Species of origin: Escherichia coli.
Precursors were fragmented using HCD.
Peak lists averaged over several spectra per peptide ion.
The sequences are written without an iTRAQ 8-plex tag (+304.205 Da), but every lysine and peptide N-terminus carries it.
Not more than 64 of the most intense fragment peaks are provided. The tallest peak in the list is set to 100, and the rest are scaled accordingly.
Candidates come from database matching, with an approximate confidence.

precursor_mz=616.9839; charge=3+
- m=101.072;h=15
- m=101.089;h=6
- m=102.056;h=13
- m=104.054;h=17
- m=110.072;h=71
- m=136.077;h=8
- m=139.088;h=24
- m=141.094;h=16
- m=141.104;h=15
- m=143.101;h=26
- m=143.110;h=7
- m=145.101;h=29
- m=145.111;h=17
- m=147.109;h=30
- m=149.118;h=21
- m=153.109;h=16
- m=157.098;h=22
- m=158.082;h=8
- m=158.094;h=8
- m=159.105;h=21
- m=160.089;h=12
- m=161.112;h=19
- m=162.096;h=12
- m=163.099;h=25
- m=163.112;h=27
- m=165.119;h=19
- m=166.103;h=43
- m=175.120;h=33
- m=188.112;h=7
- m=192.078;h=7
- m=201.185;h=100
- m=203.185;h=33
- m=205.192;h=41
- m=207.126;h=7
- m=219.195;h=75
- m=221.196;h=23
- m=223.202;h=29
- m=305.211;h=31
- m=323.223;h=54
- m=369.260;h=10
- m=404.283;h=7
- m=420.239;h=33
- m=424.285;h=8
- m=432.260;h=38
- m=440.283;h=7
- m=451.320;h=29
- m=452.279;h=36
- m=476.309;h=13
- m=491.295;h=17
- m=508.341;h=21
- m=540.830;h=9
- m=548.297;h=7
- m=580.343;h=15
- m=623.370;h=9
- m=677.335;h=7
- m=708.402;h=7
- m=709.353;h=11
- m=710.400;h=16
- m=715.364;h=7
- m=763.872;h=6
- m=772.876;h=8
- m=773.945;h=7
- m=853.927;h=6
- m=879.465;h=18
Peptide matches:
1) FQQGNMESN[+0.9840]GK, 99%
Modifications: deamidation on N9
Molecular formula: C64[13C]14H125N21[15N]2O26S
Intensity explained: 18%
Cleavages seen: 8 of 10
Protein: Glucose-6-phosphate isomerase (pgi, P0A6T1)
Position in protein: 349-359
Fragment assignments:
101.07 imm. Q
102.06 imm. E
104.05 imm. M
305.21 cleaved tag
424.29 a1
451.32 y1
452.28 b1
508.34 y2
580.34 b2
623.37 y3
708.40 b3
710.40 y4
879.47 b5